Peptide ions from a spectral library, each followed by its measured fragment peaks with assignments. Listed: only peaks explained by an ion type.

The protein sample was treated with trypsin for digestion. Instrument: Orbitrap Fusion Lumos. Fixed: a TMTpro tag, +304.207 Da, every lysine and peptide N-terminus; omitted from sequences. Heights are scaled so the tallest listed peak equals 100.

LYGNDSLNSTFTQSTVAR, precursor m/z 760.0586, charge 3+
136.075 = 43 Y immonium | 175.119 = 47 y1 | 246.156 = 22 y2 | 305.215 = 24 intact tag | 345.224 = 16 y3 | 418.298 = 100 b1 | 533.303 = 44 y5 | 581.362 = 70 b2 | 638.381 = 40 b3 | 752.424 = 24 b4
762.410 = 96 y7 | 867.450 = 62 b5 | 909.477 = 94 y8 | 936.474 = 56 b6-H2O | 954.487 = 87 b6 | 1010.521 = 56 y9 | 1067.572 = 27 b7 | 1097.559 = 48 y10 | 1194.575 = 21 y11-NH3 | 1211.597 = 59 y11
Chance of being right: 99%

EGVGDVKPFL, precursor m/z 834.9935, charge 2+
305.213 = 20 intact tag | 376.222 = 8 y3 | 406.260 = 6 a1 | 434.256 = 26 b1 | 491.277 = 10 b2 | 532.378 = 8 int(VK) | 562.350 = 8 a3 | 590.345 = 17 b3 | 647.384 = 100 b7++ | 695.913 = 9 b8++
704.424 = 8 int(GDVK) | 762.392 = 57 b5 | 769.443 = 20 b9++ | 808.523 = 25 y4 | 861.459 = 23 b6 | 907.587 = 14 y5 | 1022.611 = 5 y6 | 1079.639 = 12 y7 | 1235.729 = 12 y9
Chance of being right: 99%

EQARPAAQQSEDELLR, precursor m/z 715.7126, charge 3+
158.093 = 7 y1-NH3 | 175.119 = 53 y1 | 271.176 = 11 y2-NH3 | 288.203 = 9 y2 | 368.193 = 5 int(PAAQ) | 395.230 = 29 b4++ | 401.286 = 30 y3 | 434.257 = 16 b1 | 435.242 = 10 b5-NH3++ | 479.277 = 6 b6++
496.252 = 5 int(PAAQQ) | 512.318 = 7 y4-H2O | 514.793 = 9 b7++ | 530.329 = 100 y4 | 562.315 = 22 b2 | 578.823 = 11 b8++ | 628.325 = 6 y5-NH3 | 633.352 = 9 b3 | 634.335 = 9 b9-NH3++ | 642.852 = 17 b9++
645.356 = 25 y5 | 678.841 = 8 y12++ | 686.368 = 8 b10++ | 709.708 = 13 precursor-H2O+++ | 750.889 = 15 b11++ | 772.426 = 27 b4-NH3 | 792.412 = 8 y14++ | 808.402 = 88 b12++ | 847.925 = 6 y15-NH3++ | 856.439 = 27 y15++
861.428 = 25 y7 | 872.923 = 99 b13++ | 929.465 = 43 b14++ | 1011.554 = 4 b7-NH3 | 1100.524 = 9 y9-NH3 | 1117.547 = 14 y9 | 1188.586 = 15 y10 | 1259.614 = 6 y11 | 1339.643 = 7 y12-NH3 | 1356.672 = 86 y12
1495.747 = 6 y13-NH3
Chance of being right: 99%